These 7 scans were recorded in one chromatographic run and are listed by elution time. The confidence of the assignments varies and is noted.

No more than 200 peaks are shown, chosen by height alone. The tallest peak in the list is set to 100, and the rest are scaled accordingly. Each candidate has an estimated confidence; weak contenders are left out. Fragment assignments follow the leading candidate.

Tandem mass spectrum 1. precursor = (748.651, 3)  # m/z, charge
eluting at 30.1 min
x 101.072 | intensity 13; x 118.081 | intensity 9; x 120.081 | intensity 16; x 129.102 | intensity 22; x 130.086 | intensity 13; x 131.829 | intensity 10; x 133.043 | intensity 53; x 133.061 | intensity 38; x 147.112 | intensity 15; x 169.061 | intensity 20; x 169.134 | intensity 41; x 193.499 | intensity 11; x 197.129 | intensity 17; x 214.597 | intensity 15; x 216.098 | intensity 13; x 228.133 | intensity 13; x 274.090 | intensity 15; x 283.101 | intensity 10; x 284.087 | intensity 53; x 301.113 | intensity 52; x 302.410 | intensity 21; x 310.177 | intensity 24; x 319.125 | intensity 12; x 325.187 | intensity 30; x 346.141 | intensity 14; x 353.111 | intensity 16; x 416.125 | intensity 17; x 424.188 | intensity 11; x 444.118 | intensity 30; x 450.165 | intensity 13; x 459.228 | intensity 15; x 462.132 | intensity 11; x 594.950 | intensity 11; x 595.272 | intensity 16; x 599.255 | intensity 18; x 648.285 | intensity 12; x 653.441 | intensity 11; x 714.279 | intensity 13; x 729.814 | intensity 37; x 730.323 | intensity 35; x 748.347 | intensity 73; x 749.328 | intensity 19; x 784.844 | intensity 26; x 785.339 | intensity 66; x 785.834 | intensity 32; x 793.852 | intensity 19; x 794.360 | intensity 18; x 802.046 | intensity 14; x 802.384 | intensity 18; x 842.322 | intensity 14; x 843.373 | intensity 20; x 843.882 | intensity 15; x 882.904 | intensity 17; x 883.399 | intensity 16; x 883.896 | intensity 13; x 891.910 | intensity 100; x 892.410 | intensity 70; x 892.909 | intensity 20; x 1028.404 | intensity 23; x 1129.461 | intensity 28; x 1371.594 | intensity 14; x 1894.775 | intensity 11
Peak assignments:
y(14)^2 891.910
y(14)^2 M+1 892.410
y(12)-NH3^2 785.339
imm C(cam) 133.043
b(3)-H2O 284.087
int. PV-CO 169.134
y(11)^2 729.814
y(12)-NH3^2 M+1 785.834
b(4)-H2O 444.118
int. PVQ 325.187
y(8) 1129.461
y(12)-H2O^2 784.844
y(2) 310.177
y(7) 1028.404
y(1)-H2O 129.102
y(14)^2 M+2 892.909
b(2)-H2O 169.061
y(13)^2 843.373
y(12)^2 793.852
y(4) 599.255
y(12)^2 M+1 794.360
int. PV 197.129
y(14)-H2O^2 882.904
y(14)-H2O^2 M+1 883.399
y(13)^2 M+1 843.882
y(1) 147.112
y(10) 1371.594
y(6) 842.322
y(1)-NH3 130.086
int. QS 216.098
y(14)-H2O^2 M+2 883.896
imm Q 101.072
int. VQ 228.133
y(5) 714.279
y(15)^3 648.285
b(4) 462.132
Sequence: EGDC(+57.02)PVQSGK(+57.02)TWQDC(+57.02)EYK
Est. probability: 75%
Competing matches: none in contention

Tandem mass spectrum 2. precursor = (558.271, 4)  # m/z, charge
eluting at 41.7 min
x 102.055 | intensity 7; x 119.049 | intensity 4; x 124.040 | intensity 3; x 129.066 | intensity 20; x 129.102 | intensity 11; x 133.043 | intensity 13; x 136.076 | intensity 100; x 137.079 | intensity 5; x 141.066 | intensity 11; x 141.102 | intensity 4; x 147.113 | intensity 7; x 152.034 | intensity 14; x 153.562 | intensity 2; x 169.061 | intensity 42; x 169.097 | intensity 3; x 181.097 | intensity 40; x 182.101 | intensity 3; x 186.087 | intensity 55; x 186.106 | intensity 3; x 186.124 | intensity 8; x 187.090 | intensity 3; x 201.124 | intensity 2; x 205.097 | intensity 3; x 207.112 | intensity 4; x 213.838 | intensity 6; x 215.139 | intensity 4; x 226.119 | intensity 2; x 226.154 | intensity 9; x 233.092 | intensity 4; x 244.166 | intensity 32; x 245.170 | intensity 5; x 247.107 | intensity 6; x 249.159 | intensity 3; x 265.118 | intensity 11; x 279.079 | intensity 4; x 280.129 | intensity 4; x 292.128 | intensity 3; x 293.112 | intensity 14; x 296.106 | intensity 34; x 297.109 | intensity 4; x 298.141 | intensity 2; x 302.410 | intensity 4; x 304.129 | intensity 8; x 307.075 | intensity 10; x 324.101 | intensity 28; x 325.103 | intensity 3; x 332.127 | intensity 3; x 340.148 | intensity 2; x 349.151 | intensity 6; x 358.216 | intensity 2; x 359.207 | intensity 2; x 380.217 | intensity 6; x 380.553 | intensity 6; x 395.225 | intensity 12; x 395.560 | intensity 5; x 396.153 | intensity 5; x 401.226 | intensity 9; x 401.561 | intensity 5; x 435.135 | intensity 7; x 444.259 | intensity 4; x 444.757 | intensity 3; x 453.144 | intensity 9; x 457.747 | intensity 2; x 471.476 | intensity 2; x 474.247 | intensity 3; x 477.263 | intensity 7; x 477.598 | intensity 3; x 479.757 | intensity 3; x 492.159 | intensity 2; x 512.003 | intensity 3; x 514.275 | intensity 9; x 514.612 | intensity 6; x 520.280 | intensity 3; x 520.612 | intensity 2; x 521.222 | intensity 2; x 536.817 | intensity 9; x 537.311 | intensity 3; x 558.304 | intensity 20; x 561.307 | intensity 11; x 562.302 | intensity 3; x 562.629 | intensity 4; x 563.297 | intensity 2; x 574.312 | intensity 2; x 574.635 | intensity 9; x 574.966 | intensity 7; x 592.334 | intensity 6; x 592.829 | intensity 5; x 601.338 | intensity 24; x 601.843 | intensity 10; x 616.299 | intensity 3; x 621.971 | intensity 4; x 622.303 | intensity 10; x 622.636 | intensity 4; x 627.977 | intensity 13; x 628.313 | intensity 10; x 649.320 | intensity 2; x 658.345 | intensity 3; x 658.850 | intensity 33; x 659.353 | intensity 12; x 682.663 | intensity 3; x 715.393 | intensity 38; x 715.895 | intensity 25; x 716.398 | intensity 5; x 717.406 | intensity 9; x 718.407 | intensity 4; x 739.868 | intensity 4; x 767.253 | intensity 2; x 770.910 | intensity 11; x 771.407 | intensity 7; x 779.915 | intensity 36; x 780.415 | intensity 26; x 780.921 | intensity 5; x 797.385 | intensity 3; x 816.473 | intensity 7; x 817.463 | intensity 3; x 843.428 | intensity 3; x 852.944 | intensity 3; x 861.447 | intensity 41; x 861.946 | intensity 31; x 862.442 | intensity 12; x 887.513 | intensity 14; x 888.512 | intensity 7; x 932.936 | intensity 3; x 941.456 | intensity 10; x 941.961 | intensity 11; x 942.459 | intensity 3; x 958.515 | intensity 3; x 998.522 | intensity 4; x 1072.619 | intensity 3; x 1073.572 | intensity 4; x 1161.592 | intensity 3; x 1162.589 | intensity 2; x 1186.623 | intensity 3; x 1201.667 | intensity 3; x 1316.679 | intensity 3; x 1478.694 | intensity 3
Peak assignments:
imm Y 136.076
b(2) 186.087
b(2)-NH3 169.061
y(14)^2 861.447
y(12)^2 715.393
y(13)^2 779.915
int. YC(+57.02)-CO 296.106
y(11)^2 658.850
y(2) 244.166
y(14)^2 M+1 861.946
int. YC(+57.02) 324.101
y(13)^2 M+1 780.415
y(12)^2 M+1 715.895
y(10)^2 601.338
int. YE 293.112
y(8) 887.513
y(15)^3 627.977
imm C(cam) 133.043
y(14)^2 M+2 862.442
y(11)^2 M+1 659.353
int. YE-CO 265.118
y(1)-H2O 129.102
y(15)^2 M+1 941.961
y(13)-H2O^2 770.910
y(5) 561.307
y(10)^2 M+1 601.843
y(15)^3 M+1 628.313
y(15)^2 941.456
y(9)^2 536.817
y(14)^3 574.635
y(2)-H2O 226.154
y(6) 717.406
y(10)^3 401.226
int. C(+57.02)YE 453.144
y(12)^3 477.263
y(7) 816.473
y(8) M+1 888.512
imm E 102.055
y(14)^3 M+1 574.966
int. C(+57.02)YE-H2O 435.135
y(1) 147.113
y(13)-H2O^2 M+1 771.407
y(10)-H2O^2 592.334
b(3) 349.151
y(12)^2 M+2 716.398
y(10)^3 M+1 401.561
imm Y M+1 137.079
y(13)^2 M+2 780.921
y(2) M+1 245.170
y(8)^2 444.259
int. YC(+57.02)-CO M+1 297.109
y(6) M+1 718.407
int. RPGY 474.247
y(12)^3 M+1 477.598
y(9) 1072.619
b(3)-NH3 332.127
int. YC(+57.02) M+1 325.103
y(10) 1201.667
b(2) M+1 187.090
y(16)^4 512.003
y(14)-NH3^2 852.944
int. QY 292.128
y(15)^2 M+2 942.459
y(8)^2 M+1 444.757
y(13)^3 520.280
y(6)^2 359.207
int. YELD 521.222
b(4)-NH3 492.159
y(13)^3 M+1 520.612
y(9)^3 358.216
Sequence: GQYC(+57.02)YELDEK(+57.02)AVRPGYPK
Est. probability: 90%
Competing matches: none in contention

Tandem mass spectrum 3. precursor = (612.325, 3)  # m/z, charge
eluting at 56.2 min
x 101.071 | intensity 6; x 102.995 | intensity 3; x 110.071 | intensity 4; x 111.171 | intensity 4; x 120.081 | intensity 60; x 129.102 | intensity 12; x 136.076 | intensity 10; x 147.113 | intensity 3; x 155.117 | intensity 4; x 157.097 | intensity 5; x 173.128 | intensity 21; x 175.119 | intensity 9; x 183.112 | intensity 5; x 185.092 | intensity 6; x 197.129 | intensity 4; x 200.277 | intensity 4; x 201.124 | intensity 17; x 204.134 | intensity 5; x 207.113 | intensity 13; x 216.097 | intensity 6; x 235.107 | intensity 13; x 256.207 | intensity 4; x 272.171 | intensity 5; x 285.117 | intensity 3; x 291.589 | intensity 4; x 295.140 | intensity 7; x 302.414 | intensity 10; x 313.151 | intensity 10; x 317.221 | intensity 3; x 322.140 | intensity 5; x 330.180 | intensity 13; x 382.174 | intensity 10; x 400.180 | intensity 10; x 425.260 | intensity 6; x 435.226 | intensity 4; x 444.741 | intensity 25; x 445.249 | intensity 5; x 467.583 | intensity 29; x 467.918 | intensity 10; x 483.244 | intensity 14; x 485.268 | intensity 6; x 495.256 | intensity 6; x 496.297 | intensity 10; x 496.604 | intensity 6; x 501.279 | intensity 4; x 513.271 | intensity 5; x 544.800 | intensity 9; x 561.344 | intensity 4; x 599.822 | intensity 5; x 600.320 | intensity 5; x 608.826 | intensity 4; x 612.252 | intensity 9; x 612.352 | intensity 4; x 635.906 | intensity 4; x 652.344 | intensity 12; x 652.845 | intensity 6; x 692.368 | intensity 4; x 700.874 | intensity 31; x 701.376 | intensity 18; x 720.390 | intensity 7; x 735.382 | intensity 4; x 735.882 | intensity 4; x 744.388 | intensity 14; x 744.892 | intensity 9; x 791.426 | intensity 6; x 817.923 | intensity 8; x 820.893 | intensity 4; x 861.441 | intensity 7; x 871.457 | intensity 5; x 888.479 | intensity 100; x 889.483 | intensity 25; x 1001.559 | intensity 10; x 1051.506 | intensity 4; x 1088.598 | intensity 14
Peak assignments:
y(8) 888.479
imm F 120.081
y(13)^2 700.874
y(8)^2 444.741
y(8) M+1 889.483
a(2) 173.128
y(13)^2 M+1 701.376
b(2) 201.124
y(14)^2 744.388
y(10) 1088.598
int. SF 235.107
int. SF-CO 207.113
b(3)-H2O 330.180
y(12)^2 652.344
int. PSQ 313.151
int. SPSQ 400.180
y(4) 496.297
y(9) 1001.559
y(10)^2 544.800
y(1) 175.119
y(14)^2 M+1 744.892
y(15)^2 817.923
int. PSQ-H2O 295.140
y(16)^2 861.441
y(6) 720.390
y(3) 425.260
int. SQ 216.097
int. SP 185.092
imm Q 101.071
y(7) 791.426
y(12)^2 M+1 652.845
int. SP-CO 157.097
int. SFS 322.140
b(2)-H2O 183.112
y(11)-NH3^2 600.320
y(8)-NH3 871.457
y(11)-H2O^2 599.822
y(13)-NH3^2 692.368
y(11)^2 608.826
y(14)-H2O^2 735.382
imm H 110.071
b(4) 435.226
y(14)-H2O^2 M+1 735.882
y(9)^2 501.279
Sequence: LSFSPSQSLPASHAHLR
Est. probability: 99%
Competing matches: none in contention

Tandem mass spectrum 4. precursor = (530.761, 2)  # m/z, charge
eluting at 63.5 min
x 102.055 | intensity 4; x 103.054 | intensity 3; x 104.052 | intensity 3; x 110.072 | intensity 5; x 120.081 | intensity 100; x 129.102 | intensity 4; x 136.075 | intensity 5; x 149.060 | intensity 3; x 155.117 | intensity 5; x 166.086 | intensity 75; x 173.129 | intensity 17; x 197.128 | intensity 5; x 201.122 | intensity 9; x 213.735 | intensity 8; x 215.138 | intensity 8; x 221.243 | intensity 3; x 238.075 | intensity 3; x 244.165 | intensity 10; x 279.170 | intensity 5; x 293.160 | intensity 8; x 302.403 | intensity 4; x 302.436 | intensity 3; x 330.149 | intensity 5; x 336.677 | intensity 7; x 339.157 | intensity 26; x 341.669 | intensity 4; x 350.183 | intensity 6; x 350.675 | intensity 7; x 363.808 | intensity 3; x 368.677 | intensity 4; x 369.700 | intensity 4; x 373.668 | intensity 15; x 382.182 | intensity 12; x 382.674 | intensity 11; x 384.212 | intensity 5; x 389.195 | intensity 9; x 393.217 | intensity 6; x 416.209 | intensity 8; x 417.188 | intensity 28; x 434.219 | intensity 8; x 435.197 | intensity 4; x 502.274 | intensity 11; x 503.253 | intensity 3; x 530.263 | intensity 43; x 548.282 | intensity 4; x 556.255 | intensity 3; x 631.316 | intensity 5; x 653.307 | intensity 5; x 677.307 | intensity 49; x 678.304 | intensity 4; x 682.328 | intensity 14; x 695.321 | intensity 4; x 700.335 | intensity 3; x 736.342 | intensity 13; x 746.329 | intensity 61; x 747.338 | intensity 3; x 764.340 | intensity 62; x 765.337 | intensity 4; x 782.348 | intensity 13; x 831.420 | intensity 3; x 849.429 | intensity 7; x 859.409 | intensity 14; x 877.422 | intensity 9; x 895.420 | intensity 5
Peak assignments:
imm F 120.081
y(1) 166.086
b(7)-H2O 764.340
b(6)-H2O 677.307
b(4)-H2O 417.188
b(6)-H2O^2 339.157
int. SL-CO 173.129
b(7) 782.348
b(7)-H2O^2 382.674
int. SL 201.122
b(8)-H2O 877.422
imm H 110.072
y(2) 279.170
int. PAHLM(+15.99)S 653.307
b(6)-CH4SO 631.316
b(7)-H2O M+1 765.337
b(6)-H2O M+1 678.304
b(6) 695.321
a(1) 102.055
b(5) 548.282
b(4) 435.197
imm M 104.052
Sequence: EPAHLM(+15.99)SLF
Est. probability: 99%
Competing matches: none in contention

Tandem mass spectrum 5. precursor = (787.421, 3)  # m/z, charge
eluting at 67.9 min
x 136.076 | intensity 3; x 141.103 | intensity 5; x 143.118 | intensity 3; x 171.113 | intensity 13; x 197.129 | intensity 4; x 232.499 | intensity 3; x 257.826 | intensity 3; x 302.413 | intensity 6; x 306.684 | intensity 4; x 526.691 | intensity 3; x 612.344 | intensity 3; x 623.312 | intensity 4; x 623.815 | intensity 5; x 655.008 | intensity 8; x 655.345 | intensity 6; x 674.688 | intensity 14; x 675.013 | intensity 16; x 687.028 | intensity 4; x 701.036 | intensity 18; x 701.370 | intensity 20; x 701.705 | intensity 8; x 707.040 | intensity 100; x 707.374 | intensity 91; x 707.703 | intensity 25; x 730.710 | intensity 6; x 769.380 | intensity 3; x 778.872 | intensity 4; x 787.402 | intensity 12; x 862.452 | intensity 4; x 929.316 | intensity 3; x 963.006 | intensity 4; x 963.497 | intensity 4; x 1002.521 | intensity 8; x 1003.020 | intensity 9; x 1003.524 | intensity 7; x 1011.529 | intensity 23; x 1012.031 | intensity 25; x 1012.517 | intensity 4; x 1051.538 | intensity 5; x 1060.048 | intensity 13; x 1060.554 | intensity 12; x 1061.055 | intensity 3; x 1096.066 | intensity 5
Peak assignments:
y(20)^3 707.040
y(20)^3 M+1 707.374
y(19)^2 M+1 1012.031
y(20)^3 M+2 707.703
y(19)^2 1011.529
y(20)^2 1060.048
b(2) 171.113
y(20)^2 M+1 1060.554
y(19)-H2O^2 M+1 1003.020
y(19)-H2O^2 1002.521
y(19)-H2O^2 M+2 1003.524
b(12) 1051.538
y(5)^2 306.684
y(18)^2 963.006
y(15)^2 862.452
y(20)^2 M+2 1061.055
a(2) 143.118
Sequence: VAAPPSGGPGFLSIERPDSRPPR
Est. probability: 90%
Competing matches: none in contention

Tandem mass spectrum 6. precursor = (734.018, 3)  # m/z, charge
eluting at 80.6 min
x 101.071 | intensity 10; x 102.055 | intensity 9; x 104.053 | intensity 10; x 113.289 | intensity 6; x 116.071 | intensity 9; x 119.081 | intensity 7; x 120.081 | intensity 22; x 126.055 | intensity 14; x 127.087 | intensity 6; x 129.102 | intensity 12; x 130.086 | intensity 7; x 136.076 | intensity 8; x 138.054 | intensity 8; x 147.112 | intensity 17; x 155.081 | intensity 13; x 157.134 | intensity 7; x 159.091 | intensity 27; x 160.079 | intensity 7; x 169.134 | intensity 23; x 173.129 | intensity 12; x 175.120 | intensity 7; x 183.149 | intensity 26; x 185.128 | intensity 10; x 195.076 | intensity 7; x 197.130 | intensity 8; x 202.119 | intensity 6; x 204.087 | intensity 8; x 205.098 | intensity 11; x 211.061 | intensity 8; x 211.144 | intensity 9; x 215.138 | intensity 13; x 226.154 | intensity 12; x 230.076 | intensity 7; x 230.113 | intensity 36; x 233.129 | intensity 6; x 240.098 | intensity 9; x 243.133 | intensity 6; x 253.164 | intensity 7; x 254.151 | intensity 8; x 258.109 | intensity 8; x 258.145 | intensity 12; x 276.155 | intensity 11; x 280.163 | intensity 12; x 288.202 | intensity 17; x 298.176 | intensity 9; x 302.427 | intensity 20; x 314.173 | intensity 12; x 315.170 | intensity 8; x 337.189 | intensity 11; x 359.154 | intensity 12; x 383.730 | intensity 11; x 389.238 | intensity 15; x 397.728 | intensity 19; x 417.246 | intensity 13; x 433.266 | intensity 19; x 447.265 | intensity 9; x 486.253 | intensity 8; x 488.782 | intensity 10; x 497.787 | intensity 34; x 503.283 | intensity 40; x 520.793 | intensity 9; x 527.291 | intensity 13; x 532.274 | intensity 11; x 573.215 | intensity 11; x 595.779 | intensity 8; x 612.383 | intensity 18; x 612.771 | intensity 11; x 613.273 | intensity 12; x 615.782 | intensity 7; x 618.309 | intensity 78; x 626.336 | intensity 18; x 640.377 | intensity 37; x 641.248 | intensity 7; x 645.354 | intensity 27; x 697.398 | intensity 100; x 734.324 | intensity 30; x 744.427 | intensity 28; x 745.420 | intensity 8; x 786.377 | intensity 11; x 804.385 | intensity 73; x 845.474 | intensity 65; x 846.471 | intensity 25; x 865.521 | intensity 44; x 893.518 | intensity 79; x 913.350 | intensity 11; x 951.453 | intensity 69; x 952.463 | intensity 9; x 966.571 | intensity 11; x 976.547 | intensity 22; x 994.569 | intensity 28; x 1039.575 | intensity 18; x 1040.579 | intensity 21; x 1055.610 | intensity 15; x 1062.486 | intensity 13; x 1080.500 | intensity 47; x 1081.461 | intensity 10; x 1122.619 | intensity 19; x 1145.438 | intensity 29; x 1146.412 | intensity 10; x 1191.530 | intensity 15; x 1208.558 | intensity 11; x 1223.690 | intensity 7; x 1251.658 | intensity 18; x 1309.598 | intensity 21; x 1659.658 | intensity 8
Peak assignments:
y(17)^3 618.309
y(7) 845.474
b(11) 1145.438
y(6) 744.427
y(5) 645.354
y(7) M+1 846.471
y(2) 288.202
y(9) 1055.610
y(3) 417.246
a(2) 205.098
y(4) 532.274
imm M 104.053
imm E 102.055
y(1) 175.120
Sequence: MTDGLHNM(+15.99)GGDPITVIDEIR
Est. probability: 75%
Competing matches: M(+15.99)TDGLHNMGGDPITVIDEIR (15%)
The peaks do not settle the modification site.

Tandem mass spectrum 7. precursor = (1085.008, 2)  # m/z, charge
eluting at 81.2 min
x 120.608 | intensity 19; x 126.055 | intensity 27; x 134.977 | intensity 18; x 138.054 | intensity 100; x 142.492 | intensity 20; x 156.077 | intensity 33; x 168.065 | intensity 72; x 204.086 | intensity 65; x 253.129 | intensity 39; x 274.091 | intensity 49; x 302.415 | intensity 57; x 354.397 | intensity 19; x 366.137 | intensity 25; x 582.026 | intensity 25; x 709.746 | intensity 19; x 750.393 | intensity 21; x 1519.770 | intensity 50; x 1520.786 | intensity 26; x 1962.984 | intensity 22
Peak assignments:
y(16) 1519.770
y(2) 253.129
y(1) 156.077
y(8) 750.393
Sequence: NTGM(+15.99)ETPTGVC(+57.02)AALAAAGVQPH
Est. probability: 60%
Competing matches: none in contention

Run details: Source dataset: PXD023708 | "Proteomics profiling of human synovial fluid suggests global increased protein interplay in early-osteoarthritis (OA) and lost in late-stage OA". Organism(s): Homo sapiens. Protein digestion was performed with trypsin. Acquisition: HCD on Q Exactive HF-X.